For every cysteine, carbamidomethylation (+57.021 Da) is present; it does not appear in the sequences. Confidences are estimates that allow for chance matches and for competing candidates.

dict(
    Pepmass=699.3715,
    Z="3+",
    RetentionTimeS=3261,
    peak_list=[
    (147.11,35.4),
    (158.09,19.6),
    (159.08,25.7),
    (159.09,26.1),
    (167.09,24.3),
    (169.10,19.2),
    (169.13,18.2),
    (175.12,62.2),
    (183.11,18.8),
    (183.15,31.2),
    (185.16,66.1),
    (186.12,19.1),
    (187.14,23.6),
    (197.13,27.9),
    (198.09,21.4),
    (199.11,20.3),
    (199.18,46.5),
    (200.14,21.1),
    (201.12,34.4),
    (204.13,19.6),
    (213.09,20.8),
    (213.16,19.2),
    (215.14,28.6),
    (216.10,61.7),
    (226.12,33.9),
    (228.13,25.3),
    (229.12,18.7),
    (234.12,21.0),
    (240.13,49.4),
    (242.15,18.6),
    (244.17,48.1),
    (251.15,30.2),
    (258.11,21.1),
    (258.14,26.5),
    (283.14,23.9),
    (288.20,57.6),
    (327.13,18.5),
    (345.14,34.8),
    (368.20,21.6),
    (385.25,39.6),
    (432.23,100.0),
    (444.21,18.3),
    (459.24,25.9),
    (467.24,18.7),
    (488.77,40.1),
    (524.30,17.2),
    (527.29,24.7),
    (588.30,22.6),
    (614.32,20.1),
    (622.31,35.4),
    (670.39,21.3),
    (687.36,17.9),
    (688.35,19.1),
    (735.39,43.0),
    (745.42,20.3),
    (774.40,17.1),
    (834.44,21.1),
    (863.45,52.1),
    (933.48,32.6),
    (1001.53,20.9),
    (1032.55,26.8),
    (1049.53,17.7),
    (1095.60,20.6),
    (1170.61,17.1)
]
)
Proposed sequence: LHAHYLQLASQFVSQEKP
Match probability: 0.99
Could also be: -
Mods: none | Elemental formula: C96H146N26O27 | Monoisotopic mass: 2095.0851 Da | Error: +3.6 ppm | Share of listed intensity explained: 29% | Cleavages seen: 11 of 17 | From protein: Dephospho-CoA kinase (coaE, P0A6J0) | Position in protein: 189-206 | Organism: Escherichia coli | Precursor neutral mass: 2095.093 Da
Fragment matches: 244.17 [y2] | 251.15 [b2] | 327.13 [int. SQE-H2O] | 345.14 [int. SQE] | 368.20 [b6^2] | 432.23 [b7^2] | 459.24 [b4] | 488.77 [b8^2] | 524.30 [b9^2] | 588.30 [y5] | 622.31 [b5] | 687.36 [y6] | 735.39 [b6] | 834.44 [y7] | 863.45 [b7] | 1049.53 [y9]

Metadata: Source organism: Escherichia coli. Digestion enzyme: trypsin. Fragmentation was carried out by HCD, with Q Exactive as the instrument.